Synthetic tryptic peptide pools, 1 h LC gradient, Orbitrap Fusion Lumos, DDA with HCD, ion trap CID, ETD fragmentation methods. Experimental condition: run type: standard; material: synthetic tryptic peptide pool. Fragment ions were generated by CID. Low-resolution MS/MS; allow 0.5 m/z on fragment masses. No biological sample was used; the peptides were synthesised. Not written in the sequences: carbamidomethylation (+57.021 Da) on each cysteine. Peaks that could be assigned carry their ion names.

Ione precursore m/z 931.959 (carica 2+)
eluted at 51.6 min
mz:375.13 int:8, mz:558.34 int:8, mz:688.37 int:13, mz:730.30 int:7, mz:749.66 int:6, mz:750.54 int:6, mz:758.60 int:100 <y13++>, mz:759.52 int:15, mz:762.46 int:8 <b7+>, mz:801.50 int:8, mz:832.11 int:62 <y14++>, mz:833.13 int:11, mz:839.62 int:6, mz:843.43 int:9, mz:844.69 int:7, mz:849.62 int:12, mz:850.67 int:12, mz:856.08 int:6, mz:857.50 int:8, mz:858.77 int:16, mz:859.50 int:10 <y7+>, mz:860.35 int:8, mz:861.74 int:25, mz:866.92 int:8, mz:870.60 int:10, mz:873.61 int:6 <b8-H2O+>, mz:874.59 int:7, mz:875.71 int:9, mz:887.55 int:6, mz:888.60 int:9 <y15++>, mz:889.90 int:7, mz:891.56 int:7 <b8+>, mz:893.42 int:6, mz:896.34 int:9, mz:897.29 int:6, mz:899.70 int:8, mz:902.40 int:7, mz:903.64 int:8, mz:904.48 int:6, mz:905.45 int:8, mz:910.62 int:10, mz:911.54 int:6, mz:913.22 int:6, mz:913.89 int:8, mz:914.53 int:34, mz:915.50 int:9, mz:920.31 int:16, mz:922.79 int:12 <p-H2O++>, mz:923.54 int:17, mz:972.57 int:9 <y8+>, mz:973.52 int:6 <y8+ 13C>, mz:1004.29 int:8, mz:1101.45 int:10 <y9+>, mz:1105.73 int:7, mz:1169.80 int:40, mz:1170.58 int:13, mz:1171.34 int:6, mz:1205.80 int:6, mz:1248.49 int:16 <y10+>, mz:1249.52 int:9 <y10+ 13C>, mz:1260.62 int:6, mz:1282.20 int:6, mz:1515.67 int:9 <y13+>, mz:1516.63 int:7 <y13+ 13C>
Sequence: SIFPGLFEIHQGNFQE 99%
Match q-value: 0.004 | Measured neutral mass: 1861.903 Da | Specificity: one end was not made by the enzyme